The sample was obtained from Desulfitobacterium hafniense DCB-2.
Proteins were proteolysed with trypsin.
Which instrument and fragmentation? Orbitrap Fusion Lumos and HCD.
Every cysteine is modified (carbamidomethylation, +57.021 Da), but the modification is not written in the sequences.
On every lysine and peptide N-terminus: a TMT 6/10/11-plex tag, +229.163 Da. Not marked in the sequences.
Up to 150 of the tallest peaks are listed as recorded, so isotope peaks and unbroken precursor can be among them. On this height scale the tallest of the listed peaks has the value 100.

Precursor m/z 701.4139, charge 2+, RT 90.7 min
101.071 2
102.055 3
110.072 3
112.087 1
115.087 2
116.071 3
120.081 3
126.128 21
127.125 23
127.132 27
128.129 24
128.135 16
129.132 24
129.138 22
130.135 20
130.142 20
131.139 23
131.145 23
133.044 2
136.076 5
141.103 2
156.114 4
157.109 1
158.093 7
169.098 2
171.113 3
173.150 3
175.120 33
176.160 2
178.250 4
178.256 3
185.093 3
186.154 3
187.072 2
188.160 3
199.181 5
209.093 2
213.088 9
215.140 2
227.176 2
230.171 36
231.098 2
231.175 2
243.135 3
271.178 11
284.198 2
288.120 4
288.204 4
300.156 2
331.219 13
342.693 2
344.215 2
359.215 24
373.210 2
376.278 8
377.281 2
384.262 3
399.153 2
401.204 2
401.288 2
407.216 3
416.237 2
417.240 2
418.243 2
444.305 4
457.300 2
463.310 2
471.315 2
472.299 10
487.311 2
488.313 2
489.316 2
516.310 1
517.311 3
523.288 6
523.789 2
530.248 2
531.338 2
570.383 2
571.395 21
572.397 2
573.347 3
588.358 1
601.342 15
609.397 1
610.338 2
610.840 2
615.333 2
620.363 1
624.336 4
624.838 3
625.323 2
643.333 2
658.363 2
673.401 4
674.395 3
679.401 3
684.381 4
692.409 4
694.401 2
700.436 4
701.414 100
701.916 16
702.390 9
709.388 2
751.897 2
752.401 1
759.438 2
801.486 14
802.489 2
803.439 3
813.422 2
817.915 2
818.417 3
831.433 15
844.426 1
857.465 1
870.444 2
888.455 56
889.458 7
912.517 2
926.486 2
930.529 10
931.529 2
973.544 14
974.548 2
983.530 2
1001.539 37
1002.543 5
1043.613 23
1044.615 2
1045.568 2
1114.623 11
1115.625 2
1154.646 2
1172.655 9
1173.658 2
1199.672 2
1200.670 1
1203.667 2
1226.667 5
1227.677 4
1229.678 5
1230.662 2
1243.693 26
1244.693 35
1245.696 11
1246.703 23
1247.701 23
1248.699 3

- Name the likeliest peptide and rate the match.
  ELETEGLILR
Assignment confidence: confident

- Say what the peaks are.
  175.120,y(1)
288.204,y(2)
401.288,y(3)
571.395,y(5)
801.486,y(7)
930.529,y(8)
1043.613,y(9)
359.215,b(1)
472.299,b(2)
601.342,b(3)
831.433,b(5)
888.455,b(6)
1001.539,b(7)
1114.623,b(8)
157.109,y(1)-H2O
158.093,y(1)-NH3
271.178,y(2)-NH3
384.262,y(3)-NH3
912.517,y(8)-H2O
684.381,b(4)-H2O
813.422,b(5)-H2O
870.444,b(6)-H2O
983.530,b(7)-H2O
331.219,a(1)
444.305,a(2)
573.347,a(3)
803.439,a(5)
973.544,a(7)
692.409,parent-H2O(2+)
701.414,parent(2+)
171.113,GL internal
187.072,EG internal
199.181,LI-CO internal
213.088,ET-H2O internal
215.140,LE-CO internal
227.176,LI internal
231.098,ET internal
243.135,LE internal
284.198,GLI internal
288.120,TEG internal
300.156,EGL internal
401.204,TEGL internal
102.055,imm. E
112.087,imm. R-NH3
230.171,tag ion
126.128,tag reporter
127.125,tag reporter
127.132,tag reporter
128.129,tag reporter
128.135,tag reporter
129.132,tag reporter
129.138,tag reporter
130.135,tag reporter
130.142,tag reporter
131.139,tag reporter
131.145,tag reporter
231.175,tag ion iso1
572.397,y(5) iso1
701.916,parent(2+) iso1
802.489,y(7) iso1
889.458,b(6) iso1
931.529,y(8) iso1
974.548,a(7) iso1
1002.543,b(7) iso1
1044.615,y(9) iso1
1115.625,b(8) iso1